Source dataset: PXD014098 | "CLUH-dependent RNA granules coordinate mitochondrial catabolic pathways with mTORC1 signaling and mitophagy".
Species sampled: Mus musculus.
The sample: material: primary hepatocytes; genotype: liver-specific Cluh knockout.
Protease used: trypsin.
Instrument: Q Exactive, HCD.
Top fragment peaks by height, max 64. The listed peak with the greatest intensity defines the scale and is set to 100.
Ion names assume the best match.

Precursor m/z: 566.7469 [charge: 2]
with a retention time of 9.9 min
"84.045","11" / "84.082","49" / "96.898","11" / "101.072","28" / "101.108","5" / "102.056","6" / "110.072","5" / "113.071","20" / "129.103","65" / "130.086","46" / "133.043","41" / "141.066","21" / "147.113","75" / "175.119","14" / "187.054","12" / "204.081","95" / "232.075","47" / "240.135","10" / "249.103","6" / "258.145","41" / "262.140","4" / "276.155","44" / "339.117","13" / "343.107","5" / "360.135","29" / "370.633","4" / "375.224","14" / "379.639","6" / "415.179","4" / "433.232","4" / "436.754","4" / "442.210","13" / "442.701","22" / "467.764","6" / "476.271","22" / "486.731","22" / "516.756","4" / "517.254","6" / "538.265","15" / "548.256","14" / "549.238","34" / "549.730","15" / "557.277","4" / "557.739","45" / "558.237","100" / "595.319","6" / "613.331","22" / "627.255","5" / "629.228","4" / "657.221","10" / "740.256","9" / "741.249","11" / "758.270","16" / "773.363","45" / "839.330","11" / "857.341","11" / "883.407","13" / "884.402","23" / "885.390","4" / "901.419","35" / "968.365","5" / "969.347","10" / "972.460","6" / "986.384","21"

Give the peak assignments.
[(84.045, "E-H2O immonium"), (84.082, "K-NH3 immonium"), (101.072, "Q immonium"), (101.108, "K immonium"), (102.056, "E immonium"), (110.072, "H immonium"), (129.103, "y1-H2O+"), (130.086, "y1-NH3+"), (133.043, "a1+"), (147.113, "y1+"), (204.081, "a2+"), (232.075, "b2+"), (258.145, "y2-H2O+"), (276.155, "y2+"), (343.107, "b3-NH3+"), (360.135, "b3+"), (370.633, "b6-H2O++"), (375.224, "y3+"), (379.639, "b6++"), (442.210, "y7-H2O++"), (442.701, "y7-NH3++"), (476.271, "y4+"), (486.731, "y8++"), (557.739, "precursor-H2O++"), (558.237, "precursor-NH3++"), (595.319, "y5-H2O+"), (613.331, "y5+"), (629.228, "a5+"), (657.221, "b5+"), (740.256, "b6-H2O+"), (741.249, "b6-NH3+"), (758.270, "b6+"), (773.363, "y6+"), (839.330, "b7-H2O+"), (857.341, "b7+"), (883.407, "y7-H2O+"), (884.402, "y7-NH3+"), (901.419, "y7+"), (968.365, "b8-H2O+"), (969.347, "b8-NH3+"), (972.460, "y8+"), (986.384, "b8+")]

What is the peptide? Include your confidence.
C(+57.02)AQC(+57.02)HTVEK
P(correct): 0.99

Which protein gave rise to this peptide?
Cytochrome c, testis-specific (Cyct, P00015), residues 15 to 23 (not unique: other genes encoding it, 3).

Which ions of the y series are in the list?
y1, y2, y3, y4, y5, y6, y7 and y8.